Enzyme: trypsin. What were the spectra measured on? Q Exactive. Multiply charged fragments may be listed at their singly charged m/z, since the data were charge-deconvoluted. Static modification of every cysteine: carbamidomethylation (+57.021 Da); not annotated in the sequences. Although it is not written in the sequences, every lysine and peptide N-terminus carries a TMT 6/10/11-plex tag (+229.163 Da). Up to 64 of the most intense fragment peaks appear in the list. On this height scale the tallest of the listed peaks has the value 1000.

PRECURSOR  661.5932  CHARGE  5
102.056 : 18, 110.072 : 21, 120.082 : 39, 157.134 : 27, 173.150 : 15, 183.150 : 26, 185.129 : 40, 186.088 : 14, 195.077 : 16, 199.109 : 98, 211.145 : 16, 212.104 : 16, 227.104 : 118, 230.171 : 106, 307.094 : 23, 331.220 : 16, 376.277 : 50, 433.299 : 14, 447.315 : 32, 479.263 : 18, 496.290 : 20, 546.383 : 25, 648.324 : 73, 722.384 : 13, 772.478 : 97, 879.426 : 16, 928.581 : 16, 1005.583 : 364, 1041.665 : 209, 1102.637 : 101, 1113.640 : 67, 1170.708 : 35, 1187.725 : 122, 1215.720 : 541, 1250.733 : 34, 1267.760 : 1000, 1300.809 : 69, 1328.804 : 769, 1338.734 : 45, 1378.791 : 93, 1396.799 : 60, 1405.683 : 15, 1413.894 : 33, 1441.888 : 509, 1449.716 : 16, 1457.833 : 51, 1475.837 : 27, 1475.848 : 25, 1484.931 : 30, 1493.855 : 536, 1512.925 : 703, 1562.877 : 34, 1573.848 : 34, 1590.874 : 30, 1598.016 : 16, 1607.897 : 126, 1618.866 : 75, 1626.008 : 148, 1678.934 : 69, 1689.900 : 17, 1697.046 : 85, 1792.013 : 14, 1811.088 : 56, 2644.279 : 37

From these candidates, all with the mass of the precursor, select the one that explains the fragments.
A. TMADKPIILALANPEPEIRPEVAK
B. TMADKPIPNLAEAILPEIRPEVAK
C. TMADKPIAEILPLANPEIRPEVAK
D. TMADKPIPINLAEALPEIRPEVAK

TMADKPIILALANPEPEIRPEVAK, candidate A. Matches among the b and y ions: 24 for A, 14 for B, 14 for C and 14 for D.

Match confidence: 99%
Fragment assignments:
* 376.277 = y1
* 447.315 = y2
* 546.383 = y3
* 772.478 = y5
* 928.581 = y6
* 1041.665 = y7
* 1170.708 = y8
* 1267.760 = y9
* 1396.799 = y10
* 1493.855 = y11
* 1607.897 = y12
* 1678.934 = y13
* 1792.013 = y14
* 331.220 = b1
* 648.324 = b4
* 1005.583 = b5
* 1102.637 = b6
* 1215.720 = b7
* 1328.804 = b8
* 1441.888 = b9
* 1512.925 = b10
* 1626.008 = b11
* 1697.046 = b12
* 1811.088 = b13
* 1250.733 = y9-NH3
* 1378.791 = y10-H2O
* 1475.837 = y11-H2O
* 1590.874 = y12-NH3
* 1187.725 = a7
* 1300.809 = a8
* 1413.894 = a9
* 1484.931 = a10
* 1598.016 = a11
* 157.134 = LA-CO internal
* 183.150 = PI-CO internal
* 185.129 = LA internal
* 186.088 = AN internal
* 199.109 = PE-CO internal
* 211.145 = PI internal
* 212.104 = NP internal
* 227.104 = PE internal
* 496.290 = PEIR internal
* 722.384 = PEPEIR internal
* 102.056 = E immonium
* 230.171 = intact tag